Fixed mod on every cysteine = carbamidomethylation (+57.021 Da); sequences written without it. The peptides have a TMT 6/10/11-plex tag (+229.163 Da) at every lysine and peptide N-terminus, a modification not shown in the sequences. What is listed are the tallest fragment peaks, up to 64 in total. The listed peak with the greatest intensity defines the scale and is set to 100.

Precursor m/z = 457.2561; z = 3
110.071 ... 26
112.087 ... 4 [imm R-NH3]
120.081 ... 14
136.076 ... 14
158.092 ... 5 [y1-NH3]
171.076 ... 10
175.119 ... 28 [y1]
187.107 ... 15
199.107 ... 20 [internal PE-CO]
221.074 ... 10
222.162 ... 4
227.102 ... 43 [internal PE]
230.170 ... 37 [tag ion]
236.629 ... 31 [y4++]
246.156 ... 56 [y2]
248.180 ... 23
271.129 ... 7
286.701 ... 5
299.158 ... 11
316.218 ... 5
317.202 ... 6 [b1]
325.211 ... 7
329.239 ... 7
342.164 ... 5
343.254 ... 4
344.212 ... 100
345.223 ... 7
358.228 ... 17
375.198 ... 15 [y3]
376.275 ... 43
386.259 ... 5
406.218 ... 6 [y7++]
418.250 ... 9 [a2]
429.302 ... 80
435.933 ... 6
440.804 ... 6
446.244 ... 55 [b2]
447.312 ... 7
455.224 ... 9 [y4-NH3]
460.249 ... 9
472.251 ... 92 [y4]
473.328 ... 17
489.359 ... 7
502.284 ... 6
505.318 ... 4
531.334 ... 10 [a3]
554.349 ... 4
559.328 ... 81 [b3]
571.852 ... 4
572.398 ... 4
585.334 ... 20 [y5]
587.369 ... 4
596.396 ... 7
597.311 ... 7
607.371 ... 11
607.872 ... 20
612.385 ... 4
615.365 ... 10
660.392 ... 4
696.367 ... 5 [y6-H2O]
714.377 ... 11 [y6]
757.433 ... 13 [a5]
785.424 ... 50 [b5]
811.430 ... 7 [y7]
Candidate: SELPELPEAR
Probability: 99%
Modifications: only the fixed ones | Elemental formula: C57[13C]4H101N14[15N]O20 | Calculated mass: 1368.7452 Da | Share of listed intensity explained: 52% | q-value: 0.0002 | From protein: Aspartyl/glutamyl-tRNA(Asn/Gln) amidotransferase subunit B (gatB, A0A6P1ZJX9) | Residues: 293-302 | Organism: Oceanidesulfovibrio marinus | Residues whose order the peaks leave open: none

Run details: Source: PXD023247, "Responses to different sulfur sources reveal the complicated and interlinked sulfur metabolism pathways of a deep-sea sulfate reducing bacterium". Species sampled: Oceanidesulfovibrio marinus. Sample conditions: run type: fraction series; strain: CS1; material: cells. The proteins had been digested by trypsin. The mass spectrometer used was Q Exactive Plus, with HCD as the fragmentation method.